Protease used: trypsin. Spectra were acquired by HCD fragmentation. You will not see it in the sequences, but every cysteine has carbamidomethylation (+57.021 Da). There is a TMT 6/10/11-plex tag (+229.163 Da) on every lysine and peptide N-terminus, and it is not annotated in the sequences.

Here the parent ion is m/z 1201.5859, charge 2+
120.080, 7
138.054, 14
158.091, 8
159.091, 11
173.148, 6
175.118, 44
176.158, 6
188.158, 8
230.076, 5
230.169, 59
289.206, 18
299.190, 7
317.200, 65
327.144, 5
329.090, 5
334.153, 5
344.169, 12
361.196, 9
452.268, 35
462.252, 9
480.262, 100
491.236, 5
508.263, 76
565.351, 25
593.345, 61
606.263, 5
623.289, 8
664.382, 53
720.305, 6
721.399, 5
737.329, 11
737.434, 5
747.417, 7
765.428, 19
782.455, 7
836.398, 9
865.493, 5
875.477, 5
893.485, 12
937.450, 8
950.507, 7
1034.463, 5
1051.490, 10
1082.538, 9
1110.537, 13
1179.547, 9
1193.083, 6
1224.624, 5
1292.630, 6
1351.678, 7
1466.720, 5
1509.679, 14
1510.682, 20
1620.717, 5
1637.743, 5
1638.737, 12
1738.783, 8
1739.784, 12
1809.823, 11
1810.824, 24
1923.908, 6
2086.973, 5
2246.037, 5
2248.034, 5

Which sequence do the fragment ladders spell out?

The precursor ion at m/z 1201.5859 carries charge 2+, so its neutral mass is 2401.157 Da.

y ions, from the C-terminus, starting at water plus a proton (19.018):
y1 175.118: +156.100 = R
y2 361.196: +186.078 = W
y3 508.263: +147.067 = F
y4 623.289: +115.026 = D
y5 737.329: +114.040 = N
y6 836.398: +99.069 = V
y7 937.450: +101.052 = T
y8 1051.490: +114.040 = N
y9 1179.547: +128.057 = Q
y10 1292.630: +113.083 = L/I
y12 1509.679: +217.049 = maybe C(+57.02) + G; order not shown
y13 1637.743: +128.064 = Q
y14 1738.783: +101.040 = T
y15 1809.823: +71.040 = A
The whole peptide (MH+) lies 592.34 above the last y ion, matching an unresolved gap

Reading from the N-terminal end, the b series starts at a proton (1.007):
b1 317.200: +316.193 = S with the terminal +229.16
b2 480.262: +163.062 = Y
b3 593.345: +113.083 = L/I
b4 664.382: +71.037 = A
b5 765.428: +101.046 = T
b6 893.485: +128.057 = Q
b7 950.507: +57.022 = G
b8 1110.537: +160.030 = C(+57.02)
b10 1351.678: +241.141 = maybe L/I + Q; order not shown

The peptide assignment is SYIATQGCLQNTVNDFWR, for which the calculated mass is 2401.169 Da. The ladders do not distinguish L from I.

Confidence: 99%
Peak identities: y1 = 175.118, y2 = 361.196, y3 = 508.263, y4 = 623.289, y5 = 737.329, y6 = 836.398, y7 = 937.450, y8 = 1051.490, y9 = 1179.547, y10 = 1292.630, y12 = 1509.679, y13 = 1637.743, y14 = 1738.783, y15 = 1809.823, b1 = 317.200, b2 = 480.262, b3 = 593.345, b4 = 664.382, b5 = 765.428, b6 = 893.485, b7 = 950.507, b8 = 1110.537, b10 = 1351.678, y1-NH3 = 158.091, y2-NH3 = 344.169, y3-NH3 = 491.236, y4-NH3 = 606.263, y5-NH3 = 720.305, y8-NH3 = 1034.463, y13-NH3 = 1620.717, b2-H2O = 462.252, b5-H2O = 747.417, b6-H2O = 875.477, a1 = 289.206, a2 = 452.268, a3 = 565.351, a5 = 737.434, a6 = 865.493, a8 = 1082.538, int. ND = 230.076, int. FW = 334.153, imm F = 120.080, imm W = 159.091, intact tag = 230.169, y12 13C = 1510.682, y14 13C = 1739.784